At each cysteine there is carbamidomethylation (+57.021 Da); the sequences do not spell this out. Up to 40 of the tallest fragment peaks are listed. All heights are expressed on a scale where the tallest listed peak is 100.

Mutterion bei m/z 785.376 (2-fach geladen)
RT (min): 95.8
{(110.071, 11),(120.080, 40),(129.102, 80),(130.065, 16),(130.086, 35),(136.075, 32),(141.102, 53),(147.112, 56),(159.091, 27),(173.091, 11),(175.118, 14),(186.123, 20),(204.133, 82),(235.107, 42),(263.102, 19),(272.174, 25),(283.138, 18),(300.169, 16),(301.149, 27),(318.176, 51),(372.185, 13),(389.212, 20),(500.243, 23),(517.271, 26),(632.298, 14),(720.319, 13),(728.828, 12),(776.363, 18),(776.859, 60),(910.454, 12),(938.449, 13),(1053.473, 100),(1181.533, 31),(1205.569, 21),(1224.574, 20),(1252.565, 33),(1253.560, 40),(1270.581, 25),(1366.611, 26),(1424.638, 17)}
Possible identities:
1. LWGDRYFDQANGK (0.99)
Modifications: none
Elemental formula: C71H100N20O21
Calculated monoisotopic mass: 1568.7372 Da
Intensity explained: 87%
Backbone bonds with an ion: 8 of 12
Precursor neutral mass: 1568.737 Da
Ions assigned: 147.11 y1+ +K | 204.13 y2+ +G | 318.18 y3+ +N | 389.21 y4+ +A | 517.27 y5+ +Q | 632.30 y6+ +D | 1270.58 y11+ | 728.83 y12++ +W | 300.17 b2+ +LW | 938.45 b7+ | 1053.47 b8+ +D | 1181.53 b9+ +Q | 1252.57 b10+ +A | 1366.61 b11+ +N | 129.10 y1-H2O+ | 130.09 y1-NH3+ | 186.12 y2-H2O+ | 301.15 y3-NH3+ | 372.19 y4-NH3+ | 500.24 y5-NH3+ | 720.32 y12-NH3++ | 272.17 a2+ | 910.45 a7+ | 1224.57 a10+ | 776.36 precursor-H2O++ | 776.86 precursor-NH3++ | 235.11 internal-FD-CO | 263.10 internal-FD | 120.08 imm F | 136.08 imm Y | 159.09 imm W | 1253.56 b10+ M+1

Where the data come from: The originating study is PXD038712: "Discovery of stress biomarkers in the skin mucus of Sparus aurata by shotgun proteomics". Species sampled: Sparus aurata. Sample details: material: skin mucus; treatment: hypoxia. The digest was prepared with trypsin. The measurements were made on Q Exactive.